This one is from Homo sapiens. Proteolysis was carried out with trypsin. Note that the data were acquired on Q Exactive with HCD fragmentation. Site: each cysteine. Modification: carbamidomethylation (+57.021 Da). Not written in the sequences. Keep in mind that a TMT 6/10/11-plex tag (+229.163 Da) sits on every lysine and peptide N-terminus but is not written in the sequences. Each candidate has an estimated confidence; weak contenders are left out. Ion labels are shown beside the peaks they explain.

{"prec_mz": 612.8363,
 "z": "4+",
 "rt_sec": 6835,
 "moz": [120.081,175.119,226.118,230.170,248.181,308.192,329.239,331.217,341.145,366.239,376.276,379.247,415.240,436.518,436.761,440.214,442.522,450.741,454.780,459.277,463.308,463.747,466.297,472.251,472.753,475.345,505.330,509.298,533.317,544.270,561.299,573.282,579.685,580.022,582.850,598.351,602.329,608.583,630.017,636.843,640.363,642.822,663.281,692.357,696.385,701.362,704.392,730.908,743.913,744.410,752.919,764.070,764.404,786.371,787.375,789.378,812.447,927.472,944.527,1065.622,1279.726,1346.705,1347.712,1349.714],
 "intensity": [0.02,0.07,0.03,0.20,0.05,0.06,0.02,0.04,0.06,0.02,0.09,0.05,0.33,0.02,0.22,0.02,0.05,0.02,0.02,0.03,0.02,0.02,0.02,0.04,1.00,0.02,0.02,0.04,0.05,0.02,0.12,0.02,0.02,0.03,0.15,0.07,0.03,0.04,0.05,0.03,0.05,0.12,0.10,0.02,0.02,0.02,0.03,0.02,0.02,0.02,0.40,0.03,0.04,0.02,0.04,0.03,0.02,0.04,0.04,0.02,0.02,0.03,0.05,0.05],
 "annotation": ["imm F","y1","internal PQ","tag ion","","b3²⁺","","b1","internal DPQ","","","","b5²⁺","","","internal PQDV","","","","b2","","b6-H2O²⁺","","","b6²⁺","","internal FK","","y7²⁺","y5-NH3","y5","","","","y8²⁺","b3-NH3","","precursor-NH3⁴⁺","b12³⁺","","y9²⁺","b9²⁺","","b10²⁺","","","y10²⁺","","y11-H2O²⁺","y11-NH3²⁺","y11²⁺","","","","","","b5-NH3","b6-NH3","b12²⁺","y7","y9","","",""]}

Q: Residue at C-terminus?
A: R = arginine.

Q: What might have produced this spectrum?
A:
* TQRVDDPQDVFKPTTSR, near certain, 99%

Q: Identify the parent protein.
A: SUN domain-containing protein 1 (SUN1, O94901), residues 329 to 345.

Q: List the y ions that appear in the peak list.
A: y1, y5, y7, y8, y9, y10 and y11.

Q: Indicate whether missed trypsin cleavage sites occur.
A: Missed cleavage count: 1; located after R3.